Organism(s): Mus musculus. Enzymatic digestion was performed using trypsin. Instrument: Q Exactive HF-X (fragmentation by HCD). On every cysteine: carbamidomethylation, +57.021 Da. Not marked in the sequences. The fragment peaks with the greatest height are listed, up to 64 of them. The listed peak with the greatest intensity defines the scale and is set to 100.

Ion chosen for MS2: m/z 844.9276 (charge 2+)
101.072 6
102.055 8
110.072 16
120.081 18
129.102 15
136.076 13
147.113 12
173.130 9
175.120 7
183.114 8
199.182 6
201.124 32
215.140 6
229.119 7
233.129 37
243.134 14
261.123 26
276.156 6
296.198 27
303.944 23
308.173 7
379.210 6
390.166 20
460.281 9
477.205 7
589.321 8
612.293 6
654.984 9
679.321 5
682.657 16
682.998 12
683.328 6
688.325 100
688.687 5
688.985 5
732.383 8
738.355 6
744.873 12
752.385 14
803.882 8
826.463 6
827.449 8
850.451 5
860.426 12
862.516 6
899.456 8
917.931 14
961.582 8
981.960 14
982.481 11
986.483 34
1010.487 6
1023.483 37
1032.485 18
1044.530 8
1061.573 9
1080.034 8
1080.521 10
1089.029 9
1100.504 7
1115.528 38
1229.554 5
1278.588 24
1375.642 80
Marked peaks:
ion	m/z
Imm-E	102.055
Imm-F	120.081
y1-H2O	129.102
Imm-Y	136.076
y1	147.113
a2	173.130
b2-H2O	183.114
b2	201.124
int(LE-CO)	215.140
int(PY-CO)	233.129
int(LE)	243.134
int(PY)	261.123
y2	276.156
b3-H2O	296.198
int(PYE)	390.166
y4	460.281
y5	589.321
y11-H2O++	679.321
y11++	688.325
y12++	744.873
y6	752.385
y7	899.456
y8	986.483
y9	1115.528
y10	1278.588
y11	1375.642
Best match: LSIPYESFYEALEK
Confidence: 99%
Calculated mass: 1687.8345 Da; Precursor error: +3.6 ppm; Backbone bonds with an ion: 11 of 13; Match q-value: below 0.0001; Protein match: Neuroendocrine convertase 1 (Pcsk1, P63239); Position in protein: 693-706; Measured neutral mass: 1687.841 Da